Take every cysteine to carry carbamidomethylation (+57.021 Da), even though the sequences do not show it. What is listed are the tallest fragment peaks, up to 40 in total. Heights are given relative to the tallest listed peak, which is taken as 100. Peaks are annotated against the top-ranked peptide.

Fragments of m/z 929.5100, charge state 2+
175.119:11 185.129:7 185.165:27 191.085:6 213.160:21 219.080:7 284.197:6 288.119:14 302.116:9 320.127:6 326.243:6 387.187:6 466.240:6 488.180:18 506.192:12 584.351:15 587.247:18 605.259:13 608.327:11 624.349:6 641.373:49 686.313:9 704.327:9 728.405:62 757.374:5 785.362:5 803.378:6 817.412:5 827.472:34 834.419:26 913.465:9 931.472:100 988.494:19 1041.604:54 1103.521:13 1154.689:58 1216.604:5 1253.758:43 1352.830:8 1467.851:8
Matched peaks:
728.405: y7
1154.689: y11
1041.604: y10
641.373: y6
1253.758: y12
827.472: y8
185.165: int VL-CO
213.160: int VL
488.180: b5-H2O
587.247: b6-H2O
584.351: y5
288.119: int TAD
605.259: b6
506.192: b5
175.119: y1
704.327: b7
686.313: b7-H2O
302.116: b3-H2O
1467.851: y14
1352.830: y13
219.080: b2
185.129: int AL
191.085: a2
320.127: b3
326.243: int VLL
387.187: int TADV
624.349: y6-NH3
817.412: b8
Best match: SMTADVVLLTVSGPALQR
Reliability: secure
Formula: C80H140N22O26S | Mass error: +1.3 ppm | Explained intensity: 72% | Bond coverage: 12 of 17 | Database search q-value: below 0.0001 | Measured neutral mass: 1857.005 Da

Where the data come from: Derived from Ovis aries. Washed sperm lysed in urea buffer, acetone-precipitated, reduced with DTT, alkylated with iodoacetamide, trypsin digested, C18 desalted; nano-UHPLC C18 with 170 min gradient, Q Exactive Plus, positive-mode DDA top-20 HCD, technical duplicates. Peptides were generated by digestion with trypsin. MS used: Q Exactive Plus.